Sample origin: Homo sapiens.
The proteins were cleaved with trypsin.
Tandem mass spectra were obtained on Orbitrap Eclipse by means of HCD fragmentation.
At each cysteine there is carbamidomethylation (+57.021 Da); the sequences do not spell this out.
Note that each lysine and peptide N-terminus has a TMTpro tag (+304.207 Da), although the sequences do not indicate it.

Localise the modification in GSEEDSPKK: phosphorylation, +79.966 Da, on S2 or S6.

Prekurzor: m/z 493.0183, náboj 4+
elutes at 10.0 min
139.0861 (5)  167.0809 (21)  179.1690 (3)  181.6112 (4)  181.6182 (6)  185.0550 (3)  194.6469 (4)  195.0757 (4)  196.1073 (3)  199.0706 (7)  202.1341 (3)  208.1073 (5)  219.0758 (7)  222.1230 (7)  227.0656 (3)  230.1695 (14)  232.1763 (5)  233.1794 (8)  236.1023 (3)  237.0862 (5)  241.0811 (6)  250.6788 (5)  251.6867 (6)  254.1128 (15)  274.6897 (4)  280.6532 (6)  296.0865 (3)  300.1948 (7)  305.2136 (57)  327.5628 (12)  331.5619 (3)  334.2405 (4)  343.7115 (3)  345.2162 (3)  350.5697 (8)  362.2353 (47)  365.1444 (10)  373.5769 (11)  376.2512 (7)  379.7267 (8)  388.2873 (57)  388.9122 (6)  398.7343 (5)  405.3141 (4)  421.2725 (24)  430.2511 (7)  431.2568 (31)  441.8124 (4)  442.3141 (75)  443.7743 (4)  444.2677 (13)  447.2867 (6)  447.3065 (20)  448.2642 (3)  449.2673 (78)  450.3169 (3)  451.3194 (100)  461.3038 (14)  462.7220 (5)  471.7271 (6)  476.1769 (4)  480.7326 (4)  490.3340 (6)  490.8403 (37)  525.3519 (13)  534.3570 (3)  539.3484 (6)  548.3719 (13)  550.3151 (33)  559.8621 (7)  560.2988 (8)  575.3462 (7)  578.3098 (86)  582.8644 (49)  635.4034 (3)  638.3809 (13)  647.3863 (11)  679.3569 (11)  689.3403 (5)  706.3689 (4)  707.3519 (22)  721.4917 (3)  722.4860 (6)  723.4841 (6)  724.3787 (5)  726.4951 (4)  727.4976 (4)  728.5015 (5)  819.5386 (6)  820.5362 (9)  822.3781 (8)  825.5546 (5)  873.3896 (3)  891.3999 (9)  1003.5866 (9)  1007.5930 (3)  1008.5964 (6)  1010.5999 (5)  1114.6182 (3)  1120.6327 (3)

S6 is the modified position, so the peptide reads GSEEDS[+79.9663]PKK. Fits S6, not S2: b2 at 449.2673, b3 at 578.3098 and b4 at 707.3519.

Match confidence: 99%
Explained peaks: 451.3194 = y1 +K, 442.3141 = y2 2+ +K, 490.8403 = y3 2+ +P, 327.5628 = y3 3+, 362.2353 = b1 +G, 449.2673 = b2 +S, 578.3098 = b3 +E, 707.3519 = b4 +E, 822.3781 = b5 +D, 525.3519 = y4-H3PO4 2+, 582.8644 = y5-H3PO4 2+, 647.3863 = y6-H3PO4 2+, 431.2568 = b2-H2O, 560.2988 = b3-H2O, 689.3403 = b4-H2O, 891.3999 = b6-H3PO4, 334.2405 = a1, 421.2725 = a2, 550.3151 = a3, 679.3569 = a4, 305.2136 = cleaved tag